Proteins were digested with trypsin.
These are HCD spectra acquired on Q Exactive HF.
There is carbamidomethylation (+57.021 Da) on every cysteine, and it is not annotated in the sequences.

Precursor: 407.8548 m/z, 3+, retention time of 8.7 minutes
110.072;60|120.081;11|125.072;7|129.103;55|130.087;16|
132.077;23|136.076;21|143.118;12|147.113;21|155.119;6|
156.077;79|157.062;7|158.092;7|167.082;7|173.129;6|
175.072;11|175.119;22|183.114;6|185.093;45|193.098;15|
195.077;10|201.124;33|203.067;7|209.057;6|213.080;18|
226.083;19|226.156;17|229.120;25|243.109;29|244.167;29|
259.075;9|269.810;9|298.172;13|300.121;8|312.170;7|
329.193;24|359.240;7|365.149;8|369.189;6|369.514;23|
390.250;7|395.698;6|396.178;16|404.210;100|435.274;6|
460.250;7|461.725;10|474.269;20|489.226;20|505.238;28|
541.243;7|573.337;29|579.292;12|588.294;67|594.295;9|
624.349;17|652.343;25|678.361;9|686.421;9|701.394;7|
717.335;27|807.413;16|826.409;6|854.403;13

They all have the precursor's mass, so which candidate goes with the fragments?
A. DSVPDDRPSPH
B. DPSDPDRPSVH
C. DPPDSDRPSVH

B: DPSDPDRPSVH. Matched fragment ions of the b and y series: 2 for A, 7 for B and 3 for C.

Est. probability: 99%
Assigned peaks: imm(H) at 110.072; y1 at 156.077; a2 at 185.093; b2-H2O at 195.077; y5²⁺ at 298.172; b3 at 300.121; int(PDR) at 369.189; y10³⁺ at 369.514; y7-NH3²⁺ at 395.698; y7²⁺ at 404.210; y8²⁺ at 461.725; y9²⁺ at 505.238; int(PDRPSV) at 652.343; y7 at 807.413